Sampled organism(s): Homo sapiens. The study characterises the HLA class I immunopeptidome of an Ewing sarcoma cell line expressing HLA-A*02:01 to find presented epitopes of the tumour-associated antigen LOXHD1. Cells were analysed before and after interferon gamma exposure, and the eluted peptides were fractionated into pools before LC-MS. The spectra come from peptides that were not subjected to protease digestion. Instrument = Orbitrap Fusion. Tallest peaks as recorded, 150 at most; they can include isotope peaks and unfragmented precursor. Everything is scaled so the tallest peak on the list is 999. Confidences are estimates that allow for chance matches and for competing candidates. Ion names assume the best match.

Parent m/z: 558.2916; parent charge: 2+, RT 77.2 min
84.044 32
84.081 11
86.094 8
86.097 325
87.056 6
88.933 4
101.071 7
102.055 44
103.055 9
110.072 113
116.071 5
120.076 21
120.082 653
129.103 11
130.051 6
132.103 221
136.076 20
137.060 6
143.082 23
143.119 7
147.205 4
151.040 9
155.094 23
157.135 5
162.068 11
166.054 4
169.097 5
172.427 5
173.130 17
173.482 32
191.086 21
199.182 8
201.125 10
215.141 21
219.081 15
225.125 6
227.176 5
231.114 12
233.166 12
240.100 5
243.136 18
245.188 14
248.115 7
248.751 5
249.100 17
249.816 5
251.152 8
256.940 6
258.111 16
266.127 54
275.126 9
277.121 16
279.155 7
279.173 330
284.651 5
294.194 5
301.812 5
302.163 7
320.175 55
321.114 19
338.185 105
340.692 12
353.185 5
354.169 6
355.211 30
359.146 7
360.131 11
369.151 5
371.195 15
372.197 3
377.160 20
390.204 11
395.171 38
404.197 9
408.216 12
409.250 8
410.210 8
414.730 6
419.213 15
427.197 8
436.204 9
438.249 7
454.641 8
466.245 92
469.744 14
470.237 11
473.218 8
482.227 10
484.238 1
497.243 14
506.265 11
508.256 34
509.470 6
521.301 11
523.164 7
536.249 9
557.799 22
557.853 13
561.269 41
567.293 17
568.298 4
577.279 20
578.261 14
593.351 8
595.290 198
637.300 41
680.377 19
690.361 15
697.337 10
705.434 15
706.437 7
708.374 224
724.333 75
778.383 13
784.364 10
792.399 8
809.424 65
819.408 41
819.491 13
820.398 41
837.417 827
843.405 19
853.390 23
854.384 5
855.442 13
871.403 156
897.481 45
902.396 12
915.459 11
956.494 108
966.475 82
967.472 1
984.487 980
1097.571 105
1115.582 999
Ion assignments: 132.103: y1, 279.173: y2, 408.216: y3, 521.301: y4, 915.459: y7, 201.125: b2, 338.185: b3, 466.245: b4, 595.290: b5, 708.374: b6, 837.417: b7, 419.213: b7++, 984.487: b8, 390.204: y3-H2O, 506.265: y8-NH3++, 320.175: b3-H2O, 577.279: b5-H2O, 578.261: b5-NH3, 690.361: b6-H2O, 819.408: b7-H2O, 820.398: b7-NH3, 410.210: b7-H2O++, 966.475: b8-H2O, 484.238: b8-NH3++, 173.130: a2, 438.249: a4, 567.293: a5, 680.377: a6, 809.424: a7, 956.494: a8, 1115.582: precursor, 215.141: int EL-CO, 225.125: int EL-H2O, 240.100: int QE-H2O, 243.136: int EL, 251.152: int LH, 258.111: int QE, 266.127: int HQ, 277.121: int EF, 353.185: int QEL-H2O, 371.195: int QEL, 377.160: int HQE-H2O, 395.171: int HQE, 508.256: int LHQE, 84.044: imm(E-H2O), 86.097: imm(L/I), 101.071: imm(Q), 102.055: imm(E), 110.072: imm(H), 120.082: imm(F), 372.197: int QEL isotope, 568.298: a5 isotope, 967.472: b8-H2O isotope
Top hit: SLHQELEFL
Probability: 99%
PTMs: none
Chemical formula: C51H78N12O16
Monoisotopic mass: 1114.5659 Da
Precursor mass error: +2.5 ppm
Bonds covered: 7 of 8
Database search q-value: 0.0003
Protein's organism: Homo sapiens
Residues the ladder does not order: S1-L2